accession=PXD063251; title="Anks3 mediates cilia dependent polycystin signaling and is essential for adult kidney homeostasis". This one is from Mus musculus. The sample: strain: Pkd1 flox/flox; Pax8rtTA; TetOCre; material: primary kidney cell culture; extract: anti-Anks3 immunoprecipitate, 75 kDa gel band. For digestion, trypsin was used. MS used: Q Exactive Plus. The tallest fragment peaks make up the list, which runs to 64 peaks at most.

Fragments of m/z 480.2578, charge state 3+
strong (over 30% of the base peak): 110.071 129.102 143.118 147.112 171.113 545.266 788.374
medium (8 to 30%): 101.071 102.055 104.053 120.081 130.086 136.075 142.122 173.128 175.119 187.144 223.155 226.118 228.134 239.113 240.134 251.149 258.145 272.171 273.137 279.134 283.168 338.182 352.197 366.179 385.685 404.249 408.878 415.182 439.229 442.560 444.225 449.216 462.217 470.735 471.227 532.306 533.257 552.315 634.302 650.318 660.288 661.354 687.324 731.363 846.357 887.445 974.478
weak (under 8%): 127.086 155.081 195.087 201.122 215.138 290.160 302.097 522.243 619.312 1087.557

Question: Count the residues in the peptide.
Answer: Residues: 12.

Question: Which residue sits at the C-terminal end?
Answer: Lysine, written K.

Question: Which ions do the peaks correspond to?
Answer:
147.112 y1 +K
404.249 y3 +KE
532.306 y4 +Q
661.354 y5 +E
887.445 y7 +PE
444.225 y7^2
974.478 y8 +S
1087.557 y9 +L
408.878 y10^3 +H
442.560 y11^3 +T
215.138 b2 +IT
352.197 b3 +H
552.315 b5 +LS
129.102 y1-18
130.086 y1-17
258.145 y2-18
187.144 a2
338.182 internal-HLS
439.229 internal-THLS
101.071 immonium Q
102.055 immonium E
110.071 immonium H

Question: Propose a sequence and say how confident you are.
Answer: ITHLSPEEQKEK
ID confidence: 0.99
Likely interfering peptide: LGEDPGSER (2+, m/z 480.23): b2 171.113, y1 175.119, b4 415.182, y5 545.266, y6 660.288, y8 846.357